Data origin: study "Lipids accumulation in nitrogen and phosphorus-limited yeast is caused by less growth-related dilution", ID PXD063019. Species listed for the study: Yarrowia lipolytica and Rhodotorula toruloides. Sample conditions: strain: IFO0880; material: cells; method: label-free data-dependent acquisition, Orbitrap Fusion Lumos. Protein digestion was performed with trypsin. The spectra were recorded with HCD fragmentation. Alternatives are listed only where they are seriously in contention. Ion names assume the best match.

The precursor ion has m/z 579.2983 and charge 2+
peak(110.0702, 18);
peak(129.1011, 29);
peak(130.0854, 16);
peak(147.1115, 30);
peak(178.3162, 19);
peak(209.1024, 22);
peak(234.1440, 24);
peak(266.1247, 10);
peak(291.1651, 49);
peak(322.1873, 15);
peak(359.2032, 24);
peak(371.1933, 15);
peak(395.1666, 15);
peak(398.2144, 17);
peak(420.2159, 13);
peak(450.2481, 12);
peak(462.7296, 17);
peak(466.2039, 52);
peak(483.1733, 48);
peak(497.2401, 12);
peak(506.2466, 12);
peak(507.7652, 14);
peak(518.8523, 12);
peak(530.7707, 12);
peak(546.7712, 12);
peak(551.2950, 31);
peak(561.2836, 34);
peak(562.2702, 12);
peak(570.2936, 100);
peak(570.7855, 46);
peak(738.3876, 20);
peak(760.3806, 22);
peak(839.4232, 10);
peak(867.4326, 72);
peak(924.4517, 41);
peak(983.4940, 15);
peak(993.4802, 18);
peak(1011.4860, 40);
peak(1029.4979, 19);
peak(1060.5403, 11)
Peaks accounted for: y1 at 147.1115, y2 at 234.1440, y3 at 291.1651, y8 at 760.3806, y11 at 1060.5403, y11^2+ at 530.7707, b4 at 398.2144, b8 at 738.3876, b9 at 867.4326, b10 at 924.4517, b10^2+ at 462.7296, b11 at 1011.4860, b11^2+ at 506.2466, y1-H2O at 129.1011, y1-NH3 at 130.0854, b11-H2O at 993.4802, b11-H2O^2+ at 497.2401, a11 at 983.4940, prec-H2O^2+ at 570.2936, prec-NH3^2+ at 570.7855
Top candidate: PSGRPTAAEGSK, 99%
Elemental formula: C47H80N16O18
Bonds covered: 6 of 11
Measured neutral mass: 1156.582 Da
Cleavage: one end was not made by the enzyme
Order not fixed by the main ion series: S2-R4, P5-A8